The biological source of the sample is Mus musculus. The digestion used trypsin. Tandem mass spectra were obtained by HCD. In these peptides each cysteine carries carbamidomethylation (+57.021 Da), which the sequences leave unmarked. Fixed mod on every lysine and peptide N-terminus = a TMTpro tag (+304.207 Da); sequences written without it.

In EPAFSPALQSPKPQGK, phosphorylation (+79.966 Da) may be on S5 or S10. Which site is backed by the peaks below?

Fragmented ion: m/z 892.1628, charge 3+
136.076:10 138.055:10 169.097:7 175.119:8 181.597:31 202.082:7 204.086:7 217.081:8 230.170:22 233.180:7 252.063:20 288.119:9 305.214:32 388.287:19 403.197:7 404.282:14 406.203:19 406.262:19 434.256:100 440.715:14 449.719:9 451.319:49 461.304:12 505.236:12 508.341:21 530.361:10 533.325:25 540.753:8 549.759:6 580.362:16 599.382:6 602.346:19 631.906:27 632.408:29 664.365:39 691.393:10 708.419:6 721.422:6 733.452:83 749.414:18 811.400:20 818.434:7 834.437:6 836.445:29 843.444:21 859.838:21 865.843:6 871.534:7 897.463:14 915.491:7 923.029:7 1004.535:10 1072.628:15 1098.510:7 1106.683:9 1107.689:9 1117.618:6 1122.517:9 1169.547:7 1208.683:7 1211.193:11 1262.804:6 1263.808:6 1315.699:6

What is seen for b5 at 836.445, b7 at 1004.535 and b8 at 1117.618 fits S10 and does not fit S5. Answer: S10 (EPAFSPALQS[Phospho]PKPQGK).

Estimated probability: 0.99
Peak assignments:
305.21  whole tag
403.20  int(PAFS)
406.26  a1
434.26  b1
451.32  y1
508.34  y2
602.35  b3
631.91  y6^2
632.41  y6^2 13C
721.42  a4
733.45  y4
749.41  b4
818.43  b5-18
836.45  b5
915.49  b6-18
1004.54  b7
1117.62  b8
1262.80  y6
1263.81  y6 13C